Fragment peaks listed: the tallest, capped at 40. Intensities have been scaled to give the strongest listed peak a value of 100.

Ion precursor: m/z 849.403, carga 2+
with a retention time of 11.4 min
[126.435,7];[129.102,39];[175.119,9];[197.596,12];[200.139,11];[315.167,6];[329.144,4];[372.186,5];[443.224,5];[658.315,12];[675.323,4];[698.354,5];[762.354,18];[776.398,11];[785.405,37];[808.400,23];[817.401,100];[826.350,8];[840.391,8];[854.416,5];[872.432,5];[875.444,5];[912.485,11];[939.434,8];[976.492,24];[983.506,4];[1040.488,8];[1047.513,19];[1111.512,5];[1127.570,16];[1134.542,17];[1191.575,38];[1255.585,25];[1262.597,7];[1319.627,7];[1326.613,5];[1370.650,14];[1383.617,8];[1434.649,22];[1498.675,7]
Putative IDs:
1. AKDGAGSATLSM(+15.99)AM(+15.99)AGAR 0.99
PTMs: oxidation on M12 and oxidation on M14
Monoisotopic mass: 1696.7873 Da
Share of listed intensity explained: 61%
Cleavages seen: 9 of 17
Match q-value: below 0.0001
Species: Sordaria macrospora
Fragment matches: 175.119 = y1; 200.139 = b2; 315.167 = b3; 372.186 = b4; 443.224 = b5; 658.315 = b8; 675.323 = y7-CH4SO; 762.354 = b17 2+; 817.401 = parent-CH4SO 2+; 826.350 = y8; 840.391 = parent-H2O 2+; 872.432 = b10; 875.444 = y9-CH4SO; 939.434 = y9; 976.492 = y10-CH4SO; 1040.488 = y10; 1111.512 = y11; 1191.575 = y13-CH4SO; 1255.585 = y13; 1319.627 = y15-CH4SO; 1326.613 = y14; 1383.617 = y15; 1434.649 = b16-H2O; 1498.675 = y16

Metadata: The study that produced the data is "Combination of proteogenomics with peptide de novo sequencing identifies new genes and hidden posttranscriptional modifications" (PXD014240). The material is from Sordaria macrospora. Experimental condition: strain: R19027 (wild type); genotype: wild type; genome: PRJNA391581; material: mycelium; time: 7 days; medium: BMM liquid medium; method: trypsin digestion, pH 8. The proteins had been digested by trypsin.